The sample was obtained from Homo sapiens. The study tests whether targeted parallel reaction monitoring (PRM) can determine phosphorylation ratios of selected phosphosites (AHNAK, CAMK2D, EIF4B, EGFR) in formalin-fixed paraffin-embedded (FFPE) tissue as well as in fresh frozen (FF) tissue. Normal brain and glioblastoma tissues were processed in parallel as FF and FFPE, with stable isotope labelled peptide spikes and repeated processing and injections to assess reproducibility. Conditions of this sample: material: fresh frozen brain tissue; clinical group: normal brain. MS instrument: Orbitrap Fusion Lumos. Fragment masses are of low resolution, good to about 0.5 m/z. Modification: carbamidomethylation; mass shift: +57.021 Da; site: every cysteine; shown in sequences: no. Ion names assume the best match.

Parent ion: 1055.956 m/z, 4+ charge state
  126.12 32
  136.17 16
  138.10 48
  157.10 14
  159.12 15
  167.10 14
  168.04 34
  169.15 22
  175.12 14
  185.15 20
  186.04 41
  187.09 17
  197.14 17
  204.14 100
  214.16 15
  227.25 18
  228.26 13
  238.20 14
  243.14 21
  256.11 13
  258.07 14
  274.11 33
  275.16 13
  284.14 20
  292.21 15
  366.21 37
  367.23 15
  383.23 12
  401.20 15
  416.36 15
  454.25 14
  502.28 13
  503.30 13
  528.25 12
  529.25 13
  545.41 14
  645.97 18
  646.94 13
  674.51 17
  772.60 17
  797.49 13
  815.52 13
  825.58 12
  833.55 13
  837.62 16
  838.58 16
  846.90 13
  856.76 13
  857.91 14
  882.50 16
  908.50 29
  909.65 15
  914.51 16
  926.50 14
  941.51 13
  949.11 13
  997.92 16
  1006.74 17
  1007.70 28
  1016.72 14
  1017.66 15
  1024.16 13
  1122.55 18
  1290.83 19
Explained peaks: -
Call: no peptide assigned